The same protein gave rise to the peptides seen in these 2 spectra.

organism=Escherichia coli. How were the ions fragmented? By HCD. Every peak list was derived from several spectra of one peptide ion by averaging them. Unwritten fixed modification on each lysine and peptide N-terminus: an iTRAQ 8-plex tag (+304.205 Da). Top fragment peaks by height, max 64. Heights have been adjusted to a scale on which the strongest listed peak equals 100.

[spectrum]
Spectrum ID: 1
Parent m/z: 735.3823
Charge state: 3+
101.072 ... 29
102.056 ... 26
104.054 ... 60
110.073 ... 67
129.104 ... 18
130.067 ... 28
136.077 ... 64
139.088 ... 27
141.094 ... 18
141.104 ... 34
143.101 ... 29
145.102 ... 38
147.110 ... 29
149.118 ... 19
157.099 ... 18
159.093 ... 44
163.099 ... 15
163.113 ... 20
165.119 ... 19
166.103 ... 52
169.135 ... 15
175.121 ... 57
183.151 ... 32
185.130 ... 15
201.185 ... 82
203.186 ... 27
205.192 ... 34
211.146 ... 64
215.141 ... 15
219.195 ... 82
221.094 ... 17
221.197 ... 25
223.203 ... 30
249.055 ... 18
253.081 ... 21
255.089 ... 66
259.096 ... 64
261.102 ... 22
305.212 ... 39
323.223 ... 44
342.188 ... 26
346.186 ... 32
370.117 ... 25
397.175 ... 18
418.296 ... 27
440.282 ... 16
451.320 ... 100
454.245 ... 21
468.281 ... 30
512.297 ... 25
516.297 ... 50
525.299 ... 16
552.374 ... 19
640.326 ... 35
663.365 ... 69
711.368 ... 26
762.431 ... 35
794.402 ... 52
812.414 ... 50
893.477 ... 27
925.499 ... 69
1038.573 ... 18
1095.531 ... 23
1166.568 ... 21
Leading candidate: YGN[Deamidated]ATLLASDMVFGIGNR
P(correct): 0.99
Annotated peaks: 925.499 (b6), 663.365 (y6), 136.077 (immonium Y), 104.054 (immonium M), 175.121 (y1), 794.402 (b5-H2O), 812.414 (b5), 516.297 (y5), 305.212 (tag ion), 762.431 (y7), 640.326 (b3), 346.186 (y3), 468.281 (b1), 893.477 (y8), 711.368 (b4), 1095.531 (y10), 1166.568 (y11), 1038.573 (b7), 525.299 (b2), 440.282 (a1)

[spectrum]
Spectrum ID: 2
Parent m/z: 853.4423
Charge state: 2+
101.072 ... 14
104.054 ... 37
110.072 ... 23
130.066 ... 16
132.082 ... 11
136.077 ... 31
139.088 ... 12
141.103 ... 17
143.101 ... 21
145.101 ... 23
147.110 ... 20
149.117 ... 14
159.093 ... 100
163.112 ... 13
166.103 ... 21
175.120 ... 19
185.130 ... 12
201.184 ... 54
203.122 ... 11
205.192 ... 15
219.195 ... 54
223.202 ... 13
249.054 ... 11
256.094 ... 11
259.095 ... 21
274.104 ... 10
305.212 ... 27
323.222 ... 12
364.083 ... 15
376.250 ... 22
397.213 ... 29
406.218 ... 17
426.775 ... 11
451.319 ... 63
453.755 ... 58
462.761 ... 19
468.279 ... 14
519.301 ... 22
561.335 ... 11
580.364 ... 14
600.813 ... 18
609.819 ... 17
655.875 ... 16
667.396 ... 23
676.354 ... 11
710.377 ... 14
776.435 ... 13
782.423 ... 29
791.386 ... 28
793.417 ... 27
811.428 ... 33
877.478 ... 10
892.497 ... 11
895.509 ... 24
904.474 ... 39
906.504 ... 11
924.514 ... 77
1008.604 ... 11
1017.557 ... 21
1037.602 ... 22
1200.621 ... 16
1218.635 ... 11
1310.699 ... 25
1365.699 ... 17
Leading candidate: YGNATLLASDMVF
P(correct): 0.99
Annotated peaks: 924.514 (b6), 104.054 (immonium M), 811.428 (b5), 136.077 (immonium Y), 793.417 (b5-H2O), 305.212 (tag ion), 1310.699 (b10), 1037.602 (b7), 468.279 (b1), 710.377 (b4), 256.094 (int(ASD-H2O)), 906.504 (b6-H2O), 274.104 (int(ASD))

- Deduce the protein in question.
  Glyoxylate carboligase (gcl, P0AEP7).

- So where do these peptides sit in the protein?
  YGNATLLASDMVF (263-275), YGNATLLASDMVFGIGNR (263-280).

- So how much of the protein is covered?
  18 of 593 residues (3%).